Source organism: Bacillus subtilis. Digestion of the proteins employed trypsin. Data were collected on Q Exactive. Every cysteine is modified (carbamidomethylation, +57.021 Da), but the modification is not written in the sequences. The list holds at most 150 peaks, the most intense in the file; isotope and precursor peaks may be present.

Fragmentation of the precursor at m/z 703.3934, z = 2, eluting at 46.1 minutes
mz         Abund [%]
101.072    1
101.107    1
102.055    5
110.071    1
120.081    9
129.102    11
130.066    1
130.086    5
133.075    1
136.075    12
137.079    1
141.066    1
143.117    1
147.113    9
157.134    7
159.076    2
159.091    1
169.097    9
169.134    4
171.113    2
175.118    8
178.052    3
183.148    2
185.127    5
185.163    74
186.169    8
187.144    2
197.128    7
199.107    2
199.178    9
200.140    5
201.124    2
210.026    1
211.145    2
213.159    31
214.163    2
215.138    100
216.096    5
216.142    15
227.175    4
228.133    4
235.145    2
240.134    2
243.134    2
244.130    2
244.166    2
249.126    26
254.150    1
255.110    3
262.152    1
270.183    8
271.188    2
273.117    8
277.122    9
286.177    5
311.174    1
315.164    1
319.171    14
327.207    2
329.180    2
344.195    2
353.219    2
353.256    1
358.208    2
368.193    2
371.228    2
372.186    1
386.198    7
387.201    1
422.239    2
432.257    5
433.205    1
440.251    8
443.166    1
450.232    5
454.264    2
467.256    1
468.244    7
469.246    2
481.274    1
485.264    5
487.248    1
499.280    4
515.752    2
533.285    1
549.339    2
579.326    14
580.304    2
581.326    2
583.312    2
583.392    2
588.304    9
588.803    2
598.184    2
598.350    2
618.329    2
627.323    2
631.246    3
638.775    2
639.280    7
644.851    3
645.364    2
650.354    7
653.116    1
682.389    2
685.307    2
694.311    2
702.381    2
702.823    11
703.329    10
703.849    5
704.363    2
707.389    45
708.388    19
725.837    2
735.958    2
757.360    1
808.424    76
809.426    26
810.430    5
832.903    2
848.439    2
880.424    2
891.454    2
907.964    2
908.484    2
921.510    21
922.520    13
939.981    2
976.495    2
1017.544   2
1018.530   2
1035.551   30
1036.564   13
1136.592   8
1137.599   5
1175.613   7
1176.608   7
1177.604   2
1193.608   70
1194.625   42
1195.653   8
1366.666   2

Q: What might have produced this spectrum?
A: VIGTNLTGAFLGSR - almost certain, 99%

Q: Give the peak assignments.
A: immonium F at 120.081; internal GT-H2O at 141.066; internal IG-CO at 143.117; internal GT at 159.076; internal IG at 171.113; y1 at 175.118; a2 at 185.163; internal LT-CO at 187.144; internal LT-H2O at 197.128; internal NL-CO at 200.140; b2 at 213.159; b2 isotope at 214.163; internal LT at 215.138; internal TN at 216.096; internal LT isotope at 216.142; internal NL at 228.133; y2 at 262.152; b3 at 270.183; b3 isotope at 271.188; internal GTN at 273.117; y3 at 319.171; internal TNL at 329.180; b4-H2O at 353.219; b4 at 371.228; internal IGTN at 386.198; internal IGTN isotope at 387.201; y4 at 432.257; b5-H2O at 467.256; b5-NH3 at 468.244; b5-NH3 isotope at 469.246; b5 at 485.264; y5 at 579.326; b6-NH3 at 581.326; y12-H2O++ at 588.304; y12-H2O++ isotope at 588.803; b6 at 598.350; y13-H2O++ at 644.851; y6 at 650.354; b7-NH3 at 682.389; y7 at 707.389; y7 isotope at 708.388; y8 at 808.424; y8 isotope at 809.426; y8 2nd isotope at 810.430; y9 at 921.510; y9 isotope at 922.520; y10-H2O at 1017.544; y10-NH3 at 1018.530; y10 at 1035.551; y11 at 1136.592; y11 isotope at 1137.599; y12-H2O at 1175.613; y12-NH3 at 1176.608; y12-NH3 isotope at 1177.604; y12 at 1193.608